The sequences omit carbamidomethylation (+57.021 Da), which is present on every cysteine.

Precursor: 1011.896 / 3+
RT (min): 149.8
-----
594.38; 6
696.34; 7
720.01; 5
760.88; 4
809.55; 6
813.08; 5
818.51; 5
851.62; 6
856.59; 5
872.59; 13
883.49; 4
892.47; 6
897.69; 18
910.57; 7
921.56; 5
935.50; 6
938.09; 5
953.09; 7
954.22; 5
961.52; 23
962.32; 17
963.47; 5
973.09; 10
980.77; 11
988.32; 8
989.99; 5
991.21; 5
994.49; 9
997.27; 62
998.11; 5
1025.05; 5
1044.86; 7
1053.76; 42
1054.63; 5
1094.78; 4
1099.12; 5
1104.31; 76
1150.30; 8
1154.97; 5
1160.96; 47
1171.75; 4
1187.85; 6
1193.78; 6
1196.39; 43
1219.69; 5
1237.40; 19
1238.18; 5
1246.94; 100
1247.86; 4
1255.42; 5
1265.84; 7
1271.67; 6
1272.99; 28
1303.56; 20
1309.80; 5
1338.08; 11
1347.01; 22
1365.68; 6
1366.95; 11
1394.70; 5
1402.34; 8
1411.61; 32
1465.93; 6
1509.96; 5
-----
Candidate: VLESLTALTIAQSFSQLIDDEINQIK[+8.0142]K[+8.0142]
Reliability: fairly high
Modifications: a heavy SILAC label on K26 and a heavy SILAC label on K27; Elemental formula: C122[13C]12H225N29[15N]4O45; Backbone bonds with an ion: 11 of 26; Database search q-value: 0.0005; Species: Staphylococcus aureus; Neutral mass: 3032.666 Da; Residues whose order the peaks leave open: V1-L2, S13-K27
What each peak is:
ion	m/z
b8-18	809.55
y15(2+)	897.69
b9-18	910.57
y16(2+)	961.52
y26-18(3+)	973.09
y17(2+)	997.27
y18(2+)	1053.76
y19(2+)	1104.31
y20(2+)	1160.96
y21(2+)	1196.39
y22(2+)	1246.94
y23(2+)	1303.56
y24-18(2+) or y24-17(2+)	1338.08
y24(2+)	1347.01
y25(2+)	1411.61

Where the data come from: In terms of species, the sample is from Staphylococcus aureus subsp. aureus str. Newman. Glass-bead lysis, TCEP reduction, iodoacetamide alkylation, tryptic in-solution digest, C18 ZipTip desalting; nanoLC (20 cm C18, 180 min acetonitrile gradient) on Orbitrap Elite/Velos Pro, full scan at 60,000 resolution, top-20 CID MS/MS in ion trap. Protease: trypsin. Method used for fragmentation: CID. Low-resolution MS/MS; allow 0.5 m/z on fragment masses.